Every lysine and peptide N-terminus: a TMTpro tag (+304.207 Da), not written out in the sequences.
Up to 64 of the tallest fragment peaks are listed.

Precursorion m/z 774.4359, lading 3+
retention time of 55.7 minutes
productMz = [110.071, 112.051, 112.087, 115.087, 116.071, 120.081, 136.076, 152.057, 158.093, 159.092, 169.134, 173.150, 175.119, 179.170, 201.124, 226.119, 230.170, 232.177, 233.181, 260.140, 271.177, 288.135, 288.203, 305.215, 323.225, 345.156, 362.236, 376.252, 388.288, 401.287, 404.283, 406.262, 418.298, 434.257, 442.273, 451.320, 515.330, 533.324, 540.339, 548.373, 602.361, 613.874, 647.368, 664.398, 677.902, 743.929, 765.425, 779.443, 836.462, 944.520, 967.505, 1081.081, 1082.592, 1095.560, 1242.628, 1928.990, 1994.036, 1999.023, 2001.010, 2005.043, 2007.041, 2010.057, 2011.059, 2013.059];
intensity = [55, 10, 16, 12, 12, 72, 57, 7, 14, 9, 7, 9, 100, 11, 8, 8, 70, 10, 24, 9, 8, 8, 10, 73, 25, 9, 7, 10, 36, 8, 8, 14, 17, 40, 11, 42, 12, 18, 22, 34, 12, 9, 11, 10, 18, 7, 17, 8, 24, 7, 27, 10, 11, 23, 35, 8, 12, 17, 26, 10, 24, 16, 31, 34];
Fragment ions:
ion	m/z
y1+	175.119
y2+	288.203
y3+	401.287
y4+	515.330
y5+	602.361
y6+	765.425
y7+	836.462
y8+	967.505
y9+	1095.560
y10+	1242.628
y13++	944.520
b1+	434.257
b2+	533.324
b3+	647.368
b4++	540.339
b5++	613.874
b6++	677.902
y1-NH3+	158.093
y2-NH3+	271.177
a1+	406.262
imm. R-NH3	112.087
imm. F	120.081
imm. Y	136.076
intact tag	305.215
Top candidate: EVNKFQMAYSNLLR (prob. 99%)
Chemical formula: C92[13C]14H171N23[15N]4O28S
Calculated monoisotopic mass: 2320.2859 Da
Mass error: +0.0 ppm
Intensity explained: 48%
Cleavages seen: 13 of 13
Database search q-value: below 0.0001
Organism: Homo sapiens
Residues whose order the peaks leave open: none

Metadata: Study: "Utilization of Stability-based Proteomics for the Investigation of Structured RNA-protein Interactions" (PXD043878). The origin of the sample is Homo sapiens. Sample details: strain: LNCaP; material: nuclear lysate. The peptides come from proteins digested with trypsin. How were the spectra acquired? On Orbitrap Exploris 480, using HCD.